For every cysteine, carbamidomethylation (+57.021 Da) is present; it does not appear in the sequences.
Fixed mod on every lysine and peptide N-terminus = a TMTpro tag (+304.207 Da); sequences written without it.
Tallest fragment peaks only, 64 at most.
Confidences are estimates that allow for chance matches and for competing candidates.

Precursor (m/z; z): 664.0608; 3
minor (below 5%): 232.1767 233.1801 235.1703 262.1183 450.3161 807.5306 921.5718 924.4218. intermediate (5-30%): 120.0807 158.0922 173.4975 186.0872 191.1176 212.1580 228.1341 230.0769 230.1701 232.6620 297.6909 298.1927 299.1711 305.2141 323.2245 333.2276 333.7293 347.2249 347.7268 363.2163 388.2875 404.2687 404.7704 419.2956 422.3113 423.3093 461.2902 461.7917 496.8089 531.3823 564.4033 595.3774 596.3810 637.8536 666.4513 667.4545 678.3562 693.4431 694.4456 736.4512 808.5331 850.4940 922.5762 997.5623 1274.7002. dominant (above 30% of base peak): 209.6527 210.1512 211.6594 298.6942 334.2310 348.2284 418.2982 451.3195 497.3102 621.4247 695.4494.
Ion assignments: y3 at 694.4456, y3++ at 347.7268, y4 at 807.5306, y4++ at 404.2687, y5 at 922.5762, y5++ at 461.7917, b1 at 418.2982, b6 at 921.5718, y1-NH3 at 158.0922, immonium F at 120.0807, intact tag at 305.2141
Candidates:
#1 LFSGVLM[+15.9949]DLSKR [90%]
Mods: oxidation on M7; Molecular formula: C77[13C]14H154N18[15N]4O24S; Monoisotopic mass: 1989.1578 Da; Measured neutral mass: 1989.161 Da; Order not shown by the fragments: F2-L6, S10-R12

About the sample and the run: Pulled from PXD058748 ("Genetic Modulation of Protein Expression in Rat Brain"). The sample analysed here came from Rattus norvegicus. Conditions of this sample: material: whole brain. Protease used: trypsin. How were the spectra acquired? On Orbitrap Fusion, using HCD.